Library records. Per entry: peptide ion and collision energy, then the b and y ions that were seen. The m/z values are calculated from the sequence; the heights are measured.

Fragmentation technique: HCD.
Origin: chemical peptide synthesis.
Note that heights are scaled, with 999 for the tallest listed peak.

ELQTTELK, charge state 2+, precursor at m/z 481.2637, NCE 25
147.113	147	y1
243.134	127	b2
245.647	2	y4++
260.197	251	y2
296.171	3	y5++
360.200	174	y6++
371.193	31	b3
389.239	162	y3
416.742	48	y7++
490.287	385	y4
573.288	9	b5
591.335	999	y5
719.393	554	y6
815.415	3	b7
832.477	23	y7

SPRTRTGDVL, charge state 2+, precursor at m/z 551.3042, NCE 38
132.102	114	y1
185.092	26	b2
231.170	52	y2
299.675	37	b5++
341.193	34	b3
350.198	17	b6++
378.709	21	b7++
436.223	999	b8++
442.241	14	b4
459.262	39	y8++
485.757	26	b9++
507.788	61	y9++
660.367	34	y6
761.415	127	y7

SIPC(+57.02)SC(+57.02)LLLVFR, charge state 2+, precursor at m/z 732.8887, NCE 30
175.119	52	y1
201.123	36	b2
322.187	47	y2
421.256	42	y3
534.340	59	y4
584.304	32	y9++
632.831	999	y10++
647.424	40	y5
689.373	12	y11++
760.508	34	y6
920.539	53	y7
1007.571	172	y8
1167.601	96	y9
1264.654	170	y10